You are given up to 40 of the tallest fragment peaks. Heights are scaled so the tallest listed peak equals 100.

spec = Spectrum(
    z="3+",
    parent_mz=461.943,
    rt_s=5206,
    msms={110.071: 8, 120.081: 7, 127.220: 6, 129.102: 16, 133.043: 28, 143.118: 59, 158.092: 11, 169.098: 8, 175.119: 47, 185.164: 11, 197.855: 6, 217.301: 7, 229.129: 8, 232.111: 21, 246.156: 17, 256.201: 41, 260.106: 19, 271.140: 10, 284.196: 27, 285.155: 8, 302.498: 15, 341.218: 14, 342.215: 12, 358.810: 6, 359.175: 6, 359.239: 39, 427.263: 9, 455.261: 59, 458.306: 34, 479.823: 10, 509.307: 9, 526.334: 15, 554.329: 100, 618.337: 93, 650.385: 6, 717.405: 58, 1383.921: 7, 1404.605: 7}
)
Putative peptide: (+57.02)-LLGNVLVC(+57.02)VLAR
Conf.: 0.75
Peaks accounted for:
| m/z | ion |
|---|---|
| 175.119 | y1 |
| 246.156 | y2 |
| 359.239 | y3 |
| 458.306 | y4 |
| 618.337 | y5 |
| 717.405 | y6 |
| 284.196 | b2 |
| 341.218 | b3 |
| 455.261 | b4 |
| 554.329 | b5 |
| 158.092 | y1-NH3 |
| 229.129 | y2-NH3 |
| 342.215 | y3-NH3 |
| 650.385 | b6-NH3 |
| 143.118 | a1 |
| 256.201 | a2 |
| 427.263 | a4 |
| 526.334 | a5 |
| 232.111 | int(VC(+57.02)-CO) |
| 260.106 | int(VC(+57.02)) |
| 271.140 | int(GNV) |
| 285.155 | int(LGN) |
| 359.175 | int(VC(+57.02)V) |
| 133.043 | Imm-C(cam) |

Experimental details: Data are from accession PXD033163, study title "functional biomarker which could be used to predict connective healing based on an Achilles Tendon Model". Sample organism: Homo sapiens. Experimental condition: material: Achilles tendon biopsy; clinical group: acute Achilles tendon rupture; method: C18 nanoLC, Q Exactive HF, data-dependent HCD. Cleaved with trypsin. Fragmentation by HCD.